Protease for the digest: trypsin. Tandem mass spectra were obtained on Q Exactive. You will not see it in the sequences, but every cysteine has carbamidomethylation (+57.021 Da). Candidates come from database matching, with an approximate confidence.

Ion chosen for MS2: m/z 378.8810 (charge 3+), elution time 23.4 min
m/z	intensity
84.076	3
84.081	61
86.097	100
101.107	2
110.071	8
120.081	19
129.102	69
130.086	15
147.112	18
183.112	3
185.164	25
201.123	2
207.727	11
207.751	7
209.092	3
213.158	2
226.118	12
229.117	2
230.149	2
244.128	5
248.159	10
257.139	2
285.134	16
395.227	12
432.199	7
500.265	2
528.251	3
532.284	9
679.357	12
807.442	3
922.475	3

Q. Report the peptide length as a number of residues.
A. 9 residues in total.

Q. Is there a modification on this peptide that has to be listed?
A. No, there is none to report.

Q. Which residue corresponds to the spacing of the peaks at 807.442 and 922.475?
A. Peak-to-peak difference 115.033; matches aspartate (D), residue mass 115.027.

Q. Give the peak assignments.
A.
147.112: y1
248.159: y2
395.227: y3
532.284: y4
679.357: y5
807.442: y6
922.475: y7
213.158: b2
129.102: y1-H2O
130.086: y1-NH3
230.149: y2-H2O
185.164: a2
201.123: internal LD-CO
229.117: internal LD
244.128: internal DK
257.139: internal FH-CO
285.134: internal FH
432.199: internal FHF
528.251: internal DKFH
84.081: imm(K-NH3)
86.097: imm(L/I)
101.107: imm(K)
110.071: imm(H)
120.081: imm(F)

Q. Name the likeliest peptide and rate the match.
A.
  VLDKFHFTK: near certain, 99%

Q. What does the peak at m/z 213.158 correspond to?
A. The signal at m/z 213.158 corresponds to b2, namely the first 2 residues (VL), charge 1+.

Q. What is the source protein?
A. Scol-GGT (A0A646QER6), residues 295 to 303; number of other genes with the same peptide: 3.